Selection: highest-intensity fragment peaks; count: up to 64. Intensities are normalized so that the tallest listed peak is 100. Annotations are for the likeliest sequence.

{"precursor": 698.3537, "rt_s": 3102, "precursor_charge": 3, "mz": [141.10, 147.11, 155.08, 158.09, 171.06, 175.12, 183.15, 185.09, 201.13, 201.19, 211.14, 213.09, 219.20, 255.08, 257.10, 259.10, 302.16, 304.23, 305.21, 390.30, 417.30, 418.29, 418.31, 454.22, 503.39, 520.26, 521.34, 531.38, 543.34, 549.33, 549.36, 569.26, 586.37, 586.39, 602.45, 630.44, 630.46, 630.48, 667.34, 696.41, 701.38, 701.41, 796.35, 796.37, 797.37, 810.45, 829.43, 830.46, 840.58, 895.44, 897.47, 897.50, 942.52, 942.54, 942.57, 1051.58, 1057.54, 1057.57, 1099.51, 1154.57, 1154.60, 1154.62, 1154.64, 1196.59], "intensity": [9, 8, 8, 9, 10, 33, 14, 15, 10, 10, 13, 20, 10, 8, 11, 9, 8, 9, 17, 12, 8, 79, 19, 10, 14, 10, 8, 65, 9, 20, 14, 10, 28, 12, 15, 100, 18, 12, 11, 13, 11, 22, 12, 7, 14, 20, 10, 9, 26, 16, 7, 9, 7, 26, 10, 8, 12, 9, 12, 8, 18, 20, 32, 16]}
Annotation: 418.29 = b1 | 175.12 = y1 | 810.45 = b4 | 549.33 = b2 | 305.21 = intact tag | 895.44 = y7 | 1196.59 = y10 | 696.41 = b3 | 1099.51 = y9 | 390.30 = a1 | 667.34 = y5 | 520.26 = y4 | 158.09 = y1-NH3 | 521.34 = a2 | 796.37 = y6 | 897.47 = b5
Ranked matches:
- (itraq8)-LMFNSPGFVEFVMDR: very strong, 99%
Modifications: an iTRAQ 8-plex tag on the N-terminus | Formula: C89[13C]7H145N22[15N]O25S2 | Matched intensity: 27% | Bonds covered: 11 of 14 | Protein: 26S proteasome non-ATPase regulatory subunit 5 (Psmd5, Q8BJY1) | Protein's organism: Mus musculus | Precursor neutral mass: 2092.039 Da | Residues whose order the peaks leave open: G7-F8, V12-D14

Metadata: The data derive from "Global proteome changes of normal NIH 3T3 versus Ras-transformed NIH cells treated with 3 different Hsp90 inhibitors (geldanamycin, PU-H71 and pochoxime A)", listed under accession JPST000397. The sample material stems from Mus musculus. Experimental condition: material: cultured fibroblast cells; time: 24 h treatment; medium: DMEM with 10% fetal bovine serum; mixed in run: normal NIH-3T3 and Ras-transformed NIH-3T3 cells treated with vehicle (DMSO), geldanamycin, PU-H71 or pochoxime A. Proteins were cut into peptides with trypsin. Data acquired on TripleTOF 5600.